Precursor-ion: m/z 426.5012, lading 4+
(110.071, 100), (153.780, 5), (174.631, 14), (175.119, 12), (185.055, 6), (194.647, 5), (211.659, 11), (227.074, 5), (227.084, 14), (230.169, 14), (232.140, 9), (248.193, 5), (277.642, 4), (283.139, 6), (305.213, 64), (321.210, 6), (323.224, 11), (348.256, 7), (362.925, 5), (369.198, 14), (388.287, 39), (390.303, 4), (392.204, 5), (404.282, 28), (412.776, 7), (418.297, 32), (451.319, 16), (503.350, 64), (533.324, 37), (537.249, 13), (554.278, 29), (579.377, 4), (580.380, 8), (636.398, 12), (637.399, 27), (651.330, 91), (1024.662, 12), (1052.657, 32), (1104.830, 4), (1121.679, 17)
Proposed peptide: [+304.2071]-LDSK[+304.2071]PGQHGR
Probability correct: 99%
Mods: a TMTpro tag on the N-terminus and a TMTpro tag on K4 | Precursor error: -0.9 ppm | Bond coverage: 7 of 9 | Observed mass: 1701.976 Da | Order not shown by the fragments: S3-K4, G6-Q7
Peaks accounted for:
ion	m/z
imm. H	110.07
y1	175.12
y2	232.14
y5++	277.64
int(PGQ)	283.14
whole tag	305.21
y3	369.20
a1	390.30
b1	418.30
b2	533.32
y5-NH3	537.25
y5	554.28
y6	651.33
a4	1024.66
b4	1052.66

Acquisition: Protein digestion was performed with trypsin. What were the spectra measured on? Orbitrap Exploris 480. The peak lists were processed by MaxQuant, which moves fragments of known charge to their 1+ m/z.